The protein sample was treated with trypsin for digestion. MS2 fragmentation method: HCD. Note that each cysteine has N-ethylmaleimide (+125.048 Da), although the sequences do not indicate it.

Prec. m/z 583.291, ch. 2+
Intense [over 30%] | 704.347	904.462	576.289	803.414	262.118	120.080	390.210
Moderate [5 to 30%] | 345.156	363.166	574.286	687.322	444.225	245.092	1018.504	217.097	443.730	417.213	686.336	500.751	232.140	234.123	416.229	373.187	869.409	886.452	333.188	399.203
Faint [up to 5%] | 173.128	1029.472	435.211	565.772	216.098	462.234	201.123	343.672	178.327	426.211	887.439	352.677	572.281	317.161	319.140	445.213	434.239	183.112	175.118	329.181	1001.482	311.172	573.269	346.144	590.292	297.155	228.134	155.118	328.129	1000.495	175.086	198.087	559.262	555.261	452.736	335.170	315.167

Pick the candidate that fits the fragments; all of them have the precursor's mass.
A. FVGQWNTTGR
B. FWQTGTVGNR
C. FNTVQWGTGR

Answer: C (FNTVQWGTGR).

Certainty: 99%
Assignments: 120.080: imm(F); 173.128: int TV-CO; 175.118: y1; 183.112: int TV-H2O; 198.087: int NT-H2O; 201.123: int TV; 216.098: int NT; 228.134: int VQ; 232.140: y2; 234.123: a2; 245.092: b2-NH3; 262.118: b2; 297.155: int NTV-H2O; 311.172: int TVQ-H2O; 315.167: int NTV; 329.181: int TVQ; 333.188: y3; 335.170: a3; 343.672: y6-H2O++; 345.156: b3-H2O; 352.677: y6++; 363.166: b3; 373.187: y4-NH3; 390.210: y4; 434.239: a4; 443.730: y8-H2O++; 444.225: b4-H2O; 452.736: y8++; 462.234: b4; 500.751: y9-H2O++; 559.262: y5-NH3; 572.281: b5-H2O; 573.269: b5-NH3; 574.286: prec-H2O++; 576.289: y5; 590.292: b5; 686.336: y6-H2O; 687.322: y6-NH3; 704.347: y6; 803.414: y7; 886.452: y8-H2O; 887.439: y8-NH3; 904.462: y8; 1000.495: y9-H2O; 1001.482: y9-NH3; 1018.504: y9